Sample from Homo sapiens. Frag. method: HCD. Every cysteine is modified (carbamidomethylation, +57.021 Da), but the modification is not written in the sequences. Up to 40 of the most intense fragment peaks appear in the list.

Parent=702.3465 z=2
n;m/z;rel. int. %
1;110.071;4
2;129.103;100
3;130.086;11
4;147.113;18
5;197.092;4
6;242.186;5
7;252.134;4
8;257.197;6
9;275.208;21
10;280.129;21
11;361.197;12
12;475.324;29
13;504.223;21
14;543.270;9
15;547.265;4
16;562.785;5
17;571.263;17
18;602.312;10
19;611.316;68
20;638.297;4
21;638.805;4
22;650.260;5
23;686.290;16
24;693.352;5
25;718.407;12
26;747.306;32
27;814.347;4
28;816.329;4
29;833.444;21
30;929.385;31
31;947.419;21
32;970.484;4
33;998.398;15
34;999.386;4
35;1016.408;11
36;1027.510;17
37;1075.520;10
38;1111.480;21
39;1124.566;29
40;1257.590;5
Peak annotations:
- 147.113: y1
- 275.208: y2
- 475.324: y4
- 718.407: y6
- 833.444: y7
- 970.484: y8
- 1027.510: y9
- 1124.566: y10
- 562.785: y10++
- 611.316: y11++
- 280.129: b3
- 571.263: b6
- 686.290: b7
- 814.347: b8
- 929.385: b9
- 1016.408: b10
- 1257.590: b12
- 129.103: y1-H2O
- 130.086: y1-NH3
- 257.197: y2-H2O
- 602.312: y11-H2O++
- 998.398: b10-H2O
- 999.386: b10-NH3
- 1111.480: b11-H2O
- 252.134: a3
- 543.270: a6
- 693.352: p-H2O++
- 242.186: internal LK
- 504.223: internal PPGHD
- 110.071: imm(H)
Potential peptides:
1. [Gln->pyro-Glu]-QAPPGHDQDSLKK [0.99]
Modified residues: cyclisation to pyroglutamate on the N-terminus
Formula: C60H94N18O21
Monoisotopic mass: 1402.6841 Da
Precursor error: -4.0 ppm
Bonds covered: 11 of 12
Order taken from the database: Q1-A2